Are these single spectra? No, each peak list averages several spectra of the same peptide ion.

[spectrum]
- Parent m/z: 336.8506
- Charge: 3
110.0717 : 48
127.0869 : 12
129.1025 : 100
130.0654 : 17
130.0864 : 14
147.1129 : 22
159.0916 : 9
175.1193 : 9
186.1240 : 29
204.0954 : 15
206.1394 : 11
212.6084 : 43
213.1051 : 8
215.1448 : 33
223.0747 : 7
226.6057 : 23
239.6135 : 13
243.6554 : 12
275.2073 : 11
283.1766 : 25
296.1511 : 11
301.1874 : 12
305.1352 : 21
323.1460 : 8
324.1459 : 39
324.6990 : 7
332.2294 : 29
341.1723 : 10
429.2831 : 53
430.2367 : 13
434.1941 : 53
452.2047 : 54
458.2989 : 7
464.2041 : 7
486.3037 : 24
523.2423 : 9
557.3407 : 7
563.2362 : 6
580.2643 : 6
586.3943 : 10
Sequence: HWQAGPGKK (99%)
Modifications: none; Molecular formula: C46H69N15O11; Explained intensity: 73%; From protein: Aldehyde reductase YahK (yahK, P75691); Residues: 169-177; Species: Escherichia coli; Residues the ladder does not order: H1-W2
Annotated peaks: 110.0717 [Imm-H], 129.1025 [y1-H2O], 130.0864 [y1-NH3], 147.1129 [y1], 159.0916 [Imm-W], 186.1240 [int. GK], 215.1448 [y4(2+)], 226.6057 [b3(2+)], 243.6554 [y5(2+)], 275.2073 [y2], 283.1766 [int. PGK], 296.1511 [a2], 324.1459 [b2], 332.2294 [y3], 429.2831 [y4], 434.1941 [b3-H2O], 452.2047 [b3], 486.3037 [y5], 523.2423 [b4], 557.3407 [y6], 563.2362 [b5-NH3], 580.2643 [b5]

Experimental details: The biological material was derived from Escherichia coli. Which fragmentation method? HCD.